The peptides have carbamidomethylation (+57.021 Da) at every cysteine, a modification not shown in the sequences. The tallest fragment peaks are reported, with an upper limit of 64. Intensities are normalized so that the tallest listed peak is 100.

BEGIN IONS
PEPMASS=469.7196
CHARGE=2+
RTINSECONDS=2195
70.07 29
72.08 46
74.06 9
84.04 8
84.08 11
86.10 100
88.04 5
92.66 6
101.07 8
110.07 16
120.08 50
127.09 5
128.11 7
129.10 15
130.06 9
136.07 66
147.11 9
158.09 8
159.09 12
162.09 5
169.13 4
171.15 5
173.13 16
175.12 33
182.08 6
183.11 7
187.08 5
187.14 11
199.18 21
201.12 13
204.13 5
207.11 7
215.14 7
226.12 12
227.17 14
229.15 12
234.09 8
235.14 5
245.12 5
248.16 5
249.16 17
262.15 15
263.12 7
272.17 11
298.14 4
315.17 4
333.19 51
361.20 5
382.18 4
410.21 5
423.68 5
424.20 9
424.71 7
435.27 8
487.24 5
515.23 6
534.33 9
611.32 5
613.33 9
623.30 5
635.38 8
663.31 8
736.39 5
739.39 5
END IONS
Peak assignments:
| m/z | ion |
|---|---|
| 175.12 | y1 +R |
| 361.20 | y2 +W |
| 623.30 | y4 +DF |
| 201.12 | b2 +TV |
| 158.09 | y1-NH3 |
| 183.11 | b2-H2O |
| 298.14 | b3-H2O |
| 74.06 | a1 |
| 173.13 | a2 |
| 72.08 | imm(V) |
| 88.04 | imm(D) |
| 120.08 | imm(F) |
| 159.09 | imm(W) |
Sequences that fit:
- TVDDFWR	0.50
- something else	0.50
Neutral mass: 937.425 Da

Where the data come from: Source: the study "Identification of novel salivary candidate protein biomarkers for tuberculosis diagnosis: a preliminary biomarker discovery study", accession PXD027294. The sample comes from Homo sapiens. Recorded for this sample: material: saliva. Digest: trypsin. Recorded with HCD fragmentation (instrument: Q Exactive).